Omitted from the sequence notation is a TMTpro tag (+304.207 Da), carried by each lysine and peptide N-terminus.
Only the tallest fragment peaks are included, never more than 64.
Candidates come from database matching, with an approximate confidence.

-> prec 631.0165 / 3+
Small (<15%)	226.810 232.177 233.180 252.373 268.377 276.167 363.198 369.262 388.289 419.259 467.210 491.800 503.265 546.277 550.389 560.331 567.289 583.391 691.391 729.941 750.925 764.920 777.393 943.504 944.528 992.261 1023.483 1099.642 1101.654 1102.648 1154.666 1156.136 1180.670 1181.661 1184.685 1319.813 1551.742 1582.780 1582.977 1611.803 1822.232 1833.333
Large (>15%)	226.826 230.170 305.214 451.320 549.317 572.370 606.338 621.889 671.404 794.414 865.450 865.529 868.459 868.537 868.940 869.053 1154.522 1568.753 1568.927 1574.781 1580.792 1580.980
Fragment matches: {"y2+": 276.167, "intact tag": 305.214, "y3+": 363.198, "b1++": 369.262, "b3++": 491.800, "b4++": 549.317, "y5+": 567.289, "b5++": 606.338, "b7++": 691.391, "b8++": 764.920, "y7-NH3+": 777.393, "y7+": 794.414, "y9+": 1023.483, "y10+": 1154.522}
Peptide: KMNDNLGFSTR - 0.99
Formula: C69[13C]14H137N19[15N]4O24S
Theoretical neutral mass: 1890.0279 Da
Precursor mass error: -0.1 ppm
Intensity explained: 18%
Cleavages seen: 9 of 10
Protein: Cystathionine gamma-lyase (metB, Q6MGX4)
Position in protein: 3-13
Protein's organism: Bdellovibrio bacteriovorus
Measured neutral mass: 1890.028 Da

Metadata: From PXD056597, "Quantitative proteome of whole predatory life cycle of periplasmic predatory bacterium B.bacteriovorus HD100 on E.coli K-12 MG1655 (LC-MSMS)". Species of origin: Bdellovibrio bacteriovorus HD100. Recorded for this sample: strain: HD100 and K-12 MG1655; material: cell pellet; genotype: wild type; medium: Ca/HEPES buffer. Proteolysis was carried out with trypsin. The data come from Orbitrap Fusion Lumos.